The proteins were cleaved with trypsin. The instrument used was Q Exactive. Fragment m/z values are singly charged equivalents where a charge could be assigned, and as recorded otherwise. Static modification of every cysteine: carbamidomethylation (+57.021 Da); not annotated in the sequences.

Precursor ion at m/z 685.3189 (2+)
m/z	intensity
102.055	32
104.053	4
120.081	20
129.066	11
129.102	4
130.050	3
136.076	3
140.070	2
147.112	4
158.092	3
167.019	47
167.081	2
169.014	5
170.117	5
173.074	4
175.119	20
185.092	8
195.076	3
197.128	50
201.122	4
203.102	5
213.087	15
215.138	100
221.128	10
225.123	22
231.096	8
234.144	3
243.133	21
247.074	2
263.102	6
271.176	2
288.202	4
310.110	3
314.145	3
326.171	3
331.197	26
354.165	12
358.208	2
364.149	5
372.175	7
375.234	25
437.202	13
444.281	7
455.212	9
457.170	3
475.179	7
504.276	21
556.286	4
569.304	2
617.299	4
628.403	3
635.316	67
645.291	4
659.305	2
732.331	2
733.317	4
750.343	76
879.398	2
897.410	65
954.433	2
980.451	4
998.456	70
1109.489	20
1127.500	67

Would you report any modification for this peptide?
No, nothing to report.

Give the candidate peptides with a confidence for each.
EIETFDMESLR (99%)

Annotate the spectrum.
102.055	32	a1
104.053	4	imm(M)
120.081	20	imm(F)
129.066	11	unassigned
129.102	4	unassigned
130.050	3	unassigned
136.076	3	unassigned
140.070	2	unassigned
147.112	4	unassigned
158.092	3	y1-NH3
167.019	47	unassigned
167.081	2	unassigned
169.014	5	unassigned
170.117	5	unassigned
173.074	4	unassigned
175.119	20	y1
185.092	8	unassigned
195.076	3	unassigned
197.128	50	unassigned
201.122	4	int SL
203.102	5	int ET-CO
213.087	15	int ET-H2O
215.138	100	a2
221.128	10	unassigned
225.123	22	b2-H2O
231.096	8	int ET
234.144	3	unassigned
243.133	21	b2
247.074	2	int DM
263.102	6	int FD
271.176	2	y2-NH3
288.202	4	y2
310.110	3	unassigned
314.145	3	unassigned
326.171	3	unassigned
331.197	26	unassigned
354.165	12	b3-H2O
358.208	2	y3-NH3
364.149	5	int TFD
372.175	7	b3
375.234	25	y3
437.202	13	unassigned
444.281	7	unassigned
455.212	9	b4-H2O
457.170	3	unassigned
475.179	7	unassigned
504.276	21	y4
556.286	4	unassigned
569.304	2	unassigned
617.299	4	y5-H2O
628.403	3	unassigned
635.316	67	y5
645.291	4	unassigned
659.305	2	unassigned
732.331	2	y6-H2O
733.317	4	y6-NH3
750.343	76	y6
879.398	2	y7-H2O
897.410	65	y7
954.433	2	unassigned
980.451	4	y8-H2O
998.456	70	y8
1109.489	20	y9-H2O
1127.500	67	y9

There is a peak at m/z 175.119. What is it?
At m/z 175.119 the ion is y1, which denotes the last residue (R), charge 1+.